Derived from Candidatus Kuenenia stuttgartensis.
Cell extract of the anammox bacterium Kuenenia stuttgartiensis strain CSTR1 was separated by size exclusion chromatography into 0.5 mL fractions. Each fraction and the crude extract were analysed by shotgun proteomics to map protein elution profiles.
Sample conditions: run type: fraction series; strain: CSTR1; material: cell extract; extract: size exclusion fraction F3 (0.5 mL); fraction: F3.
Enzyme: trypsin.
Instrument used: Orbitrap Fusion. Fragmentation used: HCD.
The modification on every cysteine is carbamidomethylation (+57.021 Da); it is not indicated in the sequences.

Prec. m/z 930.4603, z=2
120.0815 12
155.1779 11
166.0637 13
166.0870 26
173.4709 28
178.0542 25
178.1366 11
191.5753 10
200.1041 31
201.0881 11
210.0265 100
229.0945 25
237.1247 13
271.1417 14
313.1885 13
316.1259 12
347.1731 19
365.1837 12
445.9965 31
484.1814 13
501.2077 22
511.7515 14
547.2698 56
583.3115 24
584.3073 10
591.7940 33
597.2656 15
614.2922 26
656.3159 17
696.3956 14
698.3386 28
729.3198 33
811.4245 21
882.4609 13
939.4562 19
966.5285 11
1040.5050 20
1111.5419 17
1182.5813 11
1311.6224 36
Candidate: NNSGQIDPLTAAELAQAF - 99%
Mods: none; Molecular formula: C80H126N22O29; Calculated mass: 1858.9061 Da; Backbone bonds with an ion: 13 of 17; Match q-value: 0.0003; Protein match: BatA (KsCSTR_19110, Q1Q2F4); Residues: 201-218; Measured neutral mass: 1858.906 Da; Residues whose order the peaks leave open: G4-Q5, P8-L9, L14-A15
Peak identities:
120.0815 12 = imm F
155.1779 11 = ?
166.0637 13 = ?
166.0870 26 = y1
173.4709 28 = ?
178.0542 25 = ?
178.1366 11 = ?
191.5753 10 = ?
200.1041 31 = ?
201.0881 11 = ?
210.0265 100 = ?
229.0945 25 = b2
237.1247 13 = y2
271.1417 14 = int. AQA
313.1885 13 = int. LAQ
316.1259 12 = b3
347.1731 19 = y3-H2O
365.1837 12 = y3
445.9965 31 = ?
484.1814 13 = b5-NH3
501.2077 22 = b5
511.7515 14 = ?
547.2698 56 = ?
583.3115 24 = int. PLTAAE
584.3073 10 = ?
591.7940 33 = ?
597.2656 15 = b6-NH3
614.2922 26 = b6
656.3159 17 = ?
696.3956 14 = ?
698.3386 28 = ?
729.3198 33 = b7
811.4245 21 = ?
882.4609 13 = ?
939.4562 19 = b9
966.5285 11 = ?
1040.5050 20 = b10
1111.5419 17 = b11
1182.5813 11 = b12
1311.6224 36 = b13